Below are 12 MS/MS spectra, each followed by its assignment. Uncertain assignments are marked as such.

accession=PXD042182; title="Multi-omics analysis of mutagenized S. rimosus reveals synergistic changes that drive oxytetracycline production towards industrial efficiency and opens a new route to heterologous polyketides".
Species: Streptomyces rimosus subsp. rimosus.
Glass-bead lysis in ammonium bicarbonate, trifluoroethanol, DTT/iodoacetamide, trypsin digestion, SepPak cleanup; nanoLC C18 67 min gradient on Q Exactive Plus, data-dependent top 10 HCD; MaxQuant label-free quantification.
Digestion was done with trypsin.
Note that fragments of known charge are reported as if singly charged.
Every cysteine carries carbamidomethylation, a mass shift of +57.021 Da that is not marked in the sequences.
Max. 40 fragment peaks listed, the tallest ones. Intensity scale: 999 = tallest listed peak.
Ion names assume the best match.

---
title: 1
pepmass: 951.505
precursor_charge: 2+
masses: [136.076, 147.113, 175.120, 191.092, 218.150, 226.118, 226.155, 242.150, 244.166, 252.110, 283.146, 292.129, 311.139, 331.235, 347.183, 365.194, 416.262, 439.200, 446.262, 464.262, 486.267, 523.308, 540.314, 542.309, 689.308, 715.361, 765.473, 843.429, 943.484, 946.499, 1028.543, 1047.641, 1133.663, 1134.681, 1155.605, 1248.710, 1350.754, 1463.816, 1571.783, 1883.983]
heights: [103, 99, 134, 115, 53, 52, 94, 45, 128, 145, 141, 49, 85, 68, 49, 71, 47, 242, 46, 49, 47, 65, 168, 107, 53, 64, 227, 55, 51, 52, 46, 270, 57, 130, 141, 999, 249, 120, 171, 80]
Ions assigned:
  147.113 y1
  218.150 y2
  331.235 y3
  446.262 y4
  946.499 y9
  252.110 b2
  365.194 b3
  464.262 b4
  715.361 b6
  843.429 b7
  1155.605 b10
  1571.783 b14
  347.183 b3-H2O
Proposed sequence: HNLVNHQLAQMGLDLAK, probability 99%
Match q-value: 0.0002; Observed mass: 1900.995 Da; Order not shown by the fragments: H1-N2, N5-H6, A9-Q10, M11-L13

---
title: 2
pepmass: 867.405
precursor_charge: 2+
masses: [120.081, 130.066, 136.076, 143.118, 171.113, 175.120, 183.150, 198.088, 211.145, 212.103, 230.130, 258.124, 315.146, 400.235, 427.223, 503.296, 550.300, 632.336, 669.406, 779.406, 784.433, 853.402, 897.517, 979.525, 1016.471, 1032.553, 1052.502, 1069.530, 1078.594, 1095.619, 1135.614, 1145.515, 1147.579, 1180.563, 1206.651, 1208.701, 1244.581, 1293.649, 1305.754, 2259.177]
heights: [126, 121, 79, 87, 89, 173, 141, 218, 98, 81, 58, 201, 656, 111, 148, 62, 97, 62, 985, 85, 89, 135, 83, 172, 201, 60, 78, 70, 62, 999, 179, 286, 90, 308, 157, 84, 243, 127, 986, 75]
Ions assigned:
  175.120 y1
  550.300 y4
  853.402 y7
  1016.471 y8
  1145.515 y9
  1244.581 y10
  171.113 b2
  143.118 a2
  120.081 F immonium
  136.076 Y immonium
Proposed sequence: GLDGFVEYSTDLFDR, probability 99%
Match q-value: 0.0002; Observed mass: 1732.795 Da; Order not shown by the fragments: G1-L2, D3-F5, S9-D11, L12-D14

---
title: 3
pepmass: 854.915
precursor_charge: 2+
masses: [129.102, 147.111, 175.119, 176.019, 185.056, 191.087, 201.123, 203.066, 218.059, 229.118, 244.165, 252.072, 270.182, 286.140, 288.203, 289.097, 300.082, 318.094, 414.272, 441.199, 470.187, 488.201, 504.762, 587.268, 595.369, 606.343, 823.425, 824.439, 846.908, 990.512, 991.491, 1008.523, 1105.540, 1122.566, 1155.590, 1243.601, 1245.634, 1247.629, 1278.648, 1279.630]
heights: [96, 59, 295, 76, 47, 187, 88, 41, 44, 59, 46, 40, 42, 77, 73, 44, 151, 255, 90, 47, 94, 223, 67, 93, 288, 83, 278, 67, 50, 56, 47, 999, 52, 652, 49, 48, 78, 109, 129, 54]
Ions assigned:
  175.119 y1
  288.203 y2
  595.369 y5
  824.439 y7
  1008.523 y9
  504.762 y9++
  1122.566 y10
  1278.648 y12
  203.066 b2
  318.094 b3
  488.201 b5
  587.268 b6
  990.512 y9-H2O
  991.491 y9-NH3
  1105.540 y10-NH3
  185.056 b2-H2O
  300.082 b3-H2O
  470.187 b5-H2O
  201.123 internal DL-CO
  229.118 internal DL
  270.182 internal LGV
  286.140 internal DLG
Proposed sequence: DSDLGVNPSNDGHIIR, probability 99%
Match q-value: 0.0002; Observed mass: 1707.815 Da; Order not shown by the fragments: D1-S2, P8-S9, N10-D11, G12-I14

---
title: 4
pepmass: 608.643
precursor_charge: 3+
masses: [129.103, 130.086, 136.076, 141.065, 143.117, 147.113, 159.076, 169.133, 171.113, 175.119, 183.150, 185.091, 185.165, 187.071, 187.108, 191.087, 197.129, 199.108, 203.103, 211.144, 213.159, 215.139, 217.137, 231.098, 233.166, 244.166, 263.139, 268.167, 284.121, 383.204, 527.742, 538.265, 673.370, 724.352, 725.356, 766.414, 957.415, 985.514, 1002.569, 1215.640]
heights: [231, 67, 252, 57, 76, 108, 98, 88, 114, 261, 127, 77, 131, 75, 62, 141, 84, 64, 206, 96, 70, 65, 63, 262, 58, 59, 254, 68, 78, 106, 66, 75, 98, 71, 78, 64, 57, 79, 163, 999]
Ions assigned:
  175.119 y1
  673.370 y6
  1215.640 y12
  187.071 b2
  284.121 b3
  985.514 y9-NH3
  159.076 a2
Proposed sequence: GEPLPDAAATEVAQAVER, probability 90%
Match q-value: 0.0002; Observed mass: 1822.907 Da; Order not shown by the fragments: G1-E2, L4-D6, A7-V12, A13-E17

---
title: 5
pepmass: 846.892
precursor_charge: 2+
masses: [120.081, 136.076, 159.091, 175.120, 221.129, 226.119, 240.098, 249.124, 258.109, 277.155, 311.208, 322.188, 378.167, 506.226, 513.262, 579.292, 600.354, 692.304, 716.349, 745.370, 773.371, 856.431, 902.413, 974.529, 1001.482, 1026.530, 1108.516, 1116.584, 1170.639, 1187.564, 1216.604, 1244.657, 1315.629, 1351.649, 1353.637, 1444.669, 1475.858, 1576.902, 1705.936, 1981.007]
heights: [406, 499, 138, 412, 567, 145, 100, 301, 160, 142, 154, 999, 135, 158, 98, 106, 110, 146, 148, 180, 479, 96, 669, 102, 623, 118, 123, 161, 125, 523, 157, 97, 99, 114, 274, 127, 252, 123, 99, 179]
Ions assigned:
  175.120 y1
  322.188 y2
  579.292 y5
  716.349 y6
  773.371 y7
  902.413 y8
  1001.482 y9
  1187.564 y10
  1315.629 y11
  1444.669 y12
  249.124 b2
  378.167 b3
  506.226 b4
  692.304 b5
  221.129 a2
  240.098 internal EQ-H2O
  258.109 internal EQ
  120.081 F immonium
  159.091 W immonium
Proposed sequence: TFEQWVEGHAADFR, probability 99%
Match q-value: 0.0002; Observed mass: 1691.769 Da; Order not shown by the fragments: T1-F2, A10-D12

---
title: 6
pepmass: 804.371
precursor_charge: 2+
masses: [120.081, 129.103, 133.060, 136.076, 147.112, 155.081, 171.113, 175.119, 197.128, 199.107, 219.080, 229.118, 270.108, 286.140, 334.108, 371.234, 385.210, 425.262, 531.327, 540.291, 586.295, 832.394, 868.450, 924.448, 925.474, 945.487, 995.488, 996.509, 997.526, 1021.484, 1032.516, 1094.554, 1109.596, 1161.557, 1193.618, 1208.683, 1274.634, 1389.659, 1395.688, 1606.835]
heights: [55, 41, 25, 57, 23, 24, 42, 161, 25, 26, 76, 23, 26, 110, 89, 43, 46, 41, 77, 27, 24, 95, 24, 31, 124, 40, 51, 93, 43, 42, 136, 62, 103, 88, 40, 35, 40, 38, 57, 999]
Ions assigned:
  175.119 y1
  425.262 y3
  540.291 y4
  832.394 y6
  945.487 y7
  1032.516 y8
  1161.557 y9
  1274.634 y10
  1389.659 y11
  219.080 b2
  334.108 b3
  155.081 b2-CH4SO
  270.108 b3-CH4SO
  136.076 Y immonium
Proposed sequence: M[+15.9949]ADLESLYEDLHR, probability 99%
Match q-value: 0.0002; Observed mass: 1606.727 Da; Order not shown by the fragments: M1-A2, Y8-E9, L11-H12

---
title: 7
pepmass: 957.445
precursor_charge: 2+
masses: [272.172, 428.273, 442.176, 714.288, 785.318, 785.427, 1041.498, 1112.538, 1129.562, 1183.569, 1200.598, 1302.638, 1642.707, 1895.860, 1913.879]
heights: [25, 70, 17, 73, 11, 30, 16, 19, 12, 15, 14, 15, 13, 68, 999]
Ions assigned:
  272.172 y2
  428.273 y3
  785.427 y6
  1129.562 y10
  1200.598 y11
  442.176 b4
  714.288 b7
  785.318 b8
  1642.707 b16
  1041.498 y9-NH3
  1112.538 y10-NH3
  1183.569 y11-NH3
  1913.879 parent
Proposed sequence: [-17.0265]-QLGCSNAAASADELDRPR, probability 90%
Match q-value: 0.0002; Observed mass: 1912.875 Da; Order not shown by the fragments: Q1-C4, S5-A7, A9-D12, E13-D15, P17-R18

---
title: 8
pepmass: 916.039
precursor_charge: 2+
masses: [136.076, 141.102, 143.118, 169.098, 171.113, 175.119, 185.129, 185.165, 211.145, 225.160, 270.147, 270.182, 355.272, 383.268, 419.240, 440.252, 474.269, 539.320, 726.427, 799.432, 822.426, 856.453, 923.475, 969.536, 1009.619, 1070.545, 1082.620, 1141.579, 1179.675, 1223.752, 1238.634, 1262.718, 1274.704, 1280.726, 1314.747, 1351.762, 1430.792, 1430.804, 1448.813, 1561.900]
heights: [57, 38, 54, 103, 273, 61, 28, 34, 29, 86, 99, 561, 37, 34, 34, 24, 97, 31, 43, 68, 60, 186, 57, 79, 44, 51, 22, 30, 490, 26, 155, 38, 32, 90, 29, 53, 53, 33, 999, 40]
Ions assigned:
  175.119 y1
  474.269 y4
  799.432 y7
  856.453 y8
  969.536 y9
  1082.620 y10
  1179.675 y11
  1280.726 y12
  1351.762 y13
  1448.813 y14
  1561.900 y15
  171.113 b2
  270.182 b3
  383.268 b4
  1262.718 y12-H2O
  1430.804 y14-H2O
  143.118 a2
  355.272 a4
  141.102 internal PA-CO
  169.098 internal PA
  185.129 internal LA
  211.145 internal IP
  270.147 internal PAT
Proposed sequence: AVVIPATPLLGPLDLADR, probability 99%
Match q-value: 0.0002; Observed mass: 1830.063 Da; Order not shown by the fragments: A1-V2, P12-D14, L15-D17

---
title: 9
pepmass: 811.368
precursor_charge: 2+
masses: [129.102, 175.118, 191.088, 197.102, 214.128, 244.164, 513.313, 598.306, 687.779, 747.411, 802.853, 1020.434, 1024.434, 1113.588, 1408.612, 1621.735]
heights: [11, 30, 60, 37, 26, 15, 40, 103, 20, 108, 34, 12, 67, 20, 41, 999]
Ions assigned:
  175.118 y1
  598.306 y5
  1020.434 y8
  1408.612 y11
  214.128 b2
  1024.434 b8
  197.102 b2-NH3
  802.853 parent-NH3++
  1621.735 parent
Proposed sequence: GRPQYCFDTHNAR, probability 90%
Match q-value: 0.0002; Observed mass: 1620.721 Da; Order not shown by the fragments: G1-R2, P3-Y5, C6-D8, T9-A12

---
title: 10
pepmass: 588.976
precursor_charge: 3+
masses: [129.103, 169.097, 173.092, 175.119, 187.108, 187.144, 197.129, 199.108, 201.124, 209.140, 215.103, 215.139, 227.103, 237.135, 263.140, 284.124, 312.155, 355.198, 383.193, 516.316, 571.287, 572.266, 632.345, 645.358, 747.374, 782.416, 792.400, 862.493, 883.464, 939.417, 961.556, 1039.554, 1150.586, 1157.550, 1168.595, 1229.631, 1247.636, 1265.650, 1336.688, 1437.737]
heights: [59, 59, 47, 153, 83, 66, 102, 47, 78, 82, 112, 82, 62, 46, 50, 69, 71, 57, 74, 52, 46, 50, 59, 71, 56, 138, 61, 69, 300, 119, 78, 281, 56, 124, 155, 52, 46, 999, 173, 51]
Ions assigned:
  175.119 y1
  516.316 y4
  645.358 y5
  782.416 y6
  883.464 y7
  1039.554 y9
  1168.595 y10
  1265.650 y11
  1336.688 y12
  1437.737 y13
  215.103 b2
  1150.586 y10-H2O
  1247.636 y11-H2O
  187.108 a2
  169.097 internal AP
  173.092 internal TA
  187.144 internal IT-CO
  197.129 internal IT-H2O
  199.108 internal PE-CO
  201.124 internal VT
  215.139 internal IT
  227.103 internal PE
  284.124 internal PEG
  383.193 internal PEGV
Proposed sequence: VDITAPEGVTHELVER, probability 99%
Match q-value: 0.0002; Observed mass: 1763.906 Da; Order not shown by the fragments: V1-D2, G8-V9, L13-E15

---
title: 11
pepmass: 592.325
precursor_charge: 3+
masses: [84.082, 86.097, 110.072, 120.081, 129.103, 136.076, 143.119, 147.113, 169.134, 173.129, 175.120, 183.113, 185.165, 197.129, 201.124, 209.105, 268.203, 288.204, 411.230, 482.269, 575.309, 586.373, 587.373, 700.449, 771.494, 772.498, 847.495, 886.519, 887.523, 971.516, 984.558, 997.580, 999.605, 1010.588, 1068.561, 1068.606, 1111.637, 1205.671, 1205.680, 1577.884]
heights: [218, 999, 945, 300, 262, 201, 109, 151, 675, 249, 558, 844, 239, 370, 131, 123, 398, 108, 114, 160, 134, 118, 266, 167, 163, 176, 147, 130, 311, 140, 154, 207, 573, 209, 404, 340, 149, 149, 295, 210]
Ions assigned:
  175.120 y1
  971.516 y9
  1068.561 y10
  984.558 b10-H2O
  86.097 L/I immonium
  110.072 H immonium
  120.081 F immonium
Proposed sequence: VNPPVLSPPTGFSHAVR, probability 60%
Observed mass: 1773.953 Da

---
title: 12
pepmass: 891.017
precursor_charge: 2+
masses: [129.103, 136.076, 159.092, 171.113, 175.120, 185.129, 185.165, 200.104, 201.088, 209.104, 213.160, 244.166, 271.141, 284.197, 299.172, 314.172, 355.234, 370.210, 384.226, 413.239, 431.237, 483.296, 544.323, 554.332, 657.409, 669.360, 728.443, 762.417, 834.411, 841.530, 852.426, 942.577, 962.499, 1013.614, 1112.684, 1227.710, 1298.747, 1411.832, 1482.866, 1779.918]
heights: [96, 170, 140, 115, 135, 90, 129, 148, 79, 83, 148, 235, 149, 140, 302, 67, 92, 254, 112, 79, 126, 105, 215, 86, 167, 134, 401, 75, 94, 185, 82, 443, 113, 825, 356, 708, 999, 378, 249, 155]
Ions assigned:
  175.120 y1
  431.237 y3
  544.323 y4
  657.409 y5
  728.443 y6
  841.530 y7
  942.577 y8
  1013.614 y9
  1112.684 y10
  1227.710 y11
  1298.747 y12
  1411.832 y13
  1482.866 y14
  171.113 b2
  299.172 b3
  370.210 b4
  483.296 b5
  554.332 b6
  669.360 b7
  185.129 internal AL
  200.104 internal AQ
  271.141 internal AQA
  355.234 internal ILQ
  384.226 internal AQAL
Proposed sequence: VAQALADVATIAILQQR, probability 99%
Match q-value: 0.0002; Observed mass: 1780.019 Da; Order not shown by the fragments: V1-A2